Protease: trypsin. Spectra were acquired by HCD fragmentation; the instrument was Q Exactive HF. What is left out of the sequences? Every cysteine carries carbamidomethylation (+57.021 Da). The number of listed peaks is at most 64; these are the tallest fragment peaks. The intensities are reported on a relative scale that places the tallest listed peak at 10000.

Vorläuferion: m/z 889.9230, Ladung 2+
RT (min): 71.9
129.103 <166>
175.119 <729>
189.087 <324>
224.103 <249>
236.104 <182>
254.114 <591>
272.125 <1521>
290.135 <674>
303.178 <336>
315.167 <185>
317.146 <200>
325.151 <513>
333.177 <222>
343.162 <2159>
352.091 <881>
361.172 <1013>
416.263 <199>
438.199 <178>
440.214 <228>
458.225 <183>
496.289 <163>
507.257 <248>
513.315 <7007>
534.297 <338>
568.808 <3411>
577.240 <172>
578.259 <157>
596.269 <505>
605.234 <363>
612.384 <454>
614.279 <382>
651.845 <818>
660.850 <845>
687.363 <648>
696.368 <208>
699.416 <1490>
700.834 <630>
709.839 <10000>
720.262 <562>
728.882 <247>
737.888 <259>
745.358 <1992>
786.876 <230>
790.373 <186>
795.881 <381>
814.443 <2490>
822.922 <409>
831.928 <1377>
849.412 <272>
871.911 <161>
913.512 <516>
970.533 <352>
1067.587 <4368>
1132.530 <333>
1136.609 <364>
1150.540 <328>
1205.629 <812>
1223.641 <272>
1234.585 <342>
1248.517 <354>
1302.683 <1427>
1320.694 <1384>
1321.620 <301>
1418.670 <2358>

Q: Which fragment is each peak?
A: 175.119 y1 | 189.087 b2 | 272.125 b3-18 | 290.135 b3 | 303.178 y2 | 333.177 a4 | 343.162 b4-18 | 352.091 int PSS[Phospho] | 361.172 b4 | 416.263 y3 | 440.214 b5-18 | 458.225 b5 | 496.289 y4-17 | 513.315 y4 | 534.297 y10^2+ | 568.808 y11-98^2+ | 605.234 int PSS[Phospho]PGV | 612.384 y5 | 614.279 b7-98 | 660.850 y13-98^2+ | 696.368 y14-98^2+ | 699.416 y6 | 700.834 y13-18^2+ | 709.839 y13^2+ | 745.358 y14^2+ | 786.876 y15-18^2+ | 795.881 y15^2+ | 814.443 y7 | 913.512 y8 | 970.533 y9 | 1067.587 y10 | 1136.609 y11-98 | 1223.641 y12-98 | 1234.585 y11 | 1248.517 b13-18 | 1320.694 y13-98 | 1321.620 y12 | 1418.670 y13

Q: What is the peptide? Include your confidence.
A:
1) TSTAPSS[Phospho]PGVDSVPLQR [99%]

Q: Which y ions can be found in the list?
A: y1, y2, y3, y4, y5, y6, y7, y8, y9, y10, y11, y12, y13, y14 and y15.

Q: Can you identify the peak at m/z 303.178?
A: The peak at m/z 303.178 is the ion y2, which here means the last 2 residues (QR), charge 1+.